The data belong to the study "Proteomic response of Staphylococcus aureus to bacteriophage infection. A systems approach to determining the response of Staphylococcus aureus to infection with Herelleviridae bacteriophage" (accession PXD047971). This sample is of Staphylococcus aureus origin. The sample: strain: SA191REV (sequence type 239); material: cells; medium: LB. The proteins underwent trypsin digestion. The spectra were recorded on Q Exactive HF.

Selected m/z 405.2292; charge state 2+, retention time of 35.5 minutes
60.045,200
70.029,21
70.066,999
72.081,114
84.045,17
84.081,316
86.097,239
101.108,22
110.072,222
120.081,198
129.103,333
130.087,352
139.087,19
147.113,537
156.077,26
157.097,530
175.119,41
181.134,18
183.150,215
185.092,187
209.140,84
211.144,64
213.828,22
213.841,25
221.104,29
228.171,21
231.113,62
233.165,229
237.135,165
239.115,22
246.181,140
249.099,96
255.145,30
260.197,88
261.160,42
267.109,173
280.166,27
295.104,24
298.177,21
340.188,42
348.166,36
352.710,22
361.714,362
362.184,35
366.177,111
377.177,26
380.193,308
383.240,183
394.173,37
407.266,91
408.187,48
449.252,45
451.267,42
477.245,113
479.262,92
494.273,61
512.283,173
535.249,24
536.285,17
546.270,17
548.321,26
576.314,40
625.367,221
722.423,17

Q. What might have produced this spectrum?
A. {"SPLEHVK": "almost certain"}

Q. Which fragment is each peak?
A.
- 60.045: a1
- 70.066: immonium P
- 72.081: immonium V
- 84.045: immonium E-H2O
- 84.081: immonium K-NH3
- 86.097: immonium L/I
- 101.108: immonium K
- 110.072: immonium H
- 129.103: y1-H2O
- 130.087: y1-NH3
- 147.113: y1
- 157.097: a2
- 183.150: int PL-CO
- 185.092: b2
- 209.140: int HV-CO
- 211.144: int PL
- 228.171: y2-H2O
- 237.135: int HV
- 239.115: int EH-CO
- 246.181: y2
- 249.099: int EH-H2O
- 267.109: int EH
- 280.166: b3-H2O
- 298.177: b3
- 340.188: int PLE
- 348.166: int EHV-H2O
- 352.710: y6-H2O++
- 361.714: y6++
- 362.184: int LEH-H2O
- 366.177: int EHV
- 380.193: int LEH
- 383.240: y3
- 477.245: int PLEH
- 479.262: int LEHV
- 494.273: y4-H2O
- 512.283: y4
- 546.270: b5-H2O
- 576.314: int PLEHV
- 625.367: y5
- 722.423: y6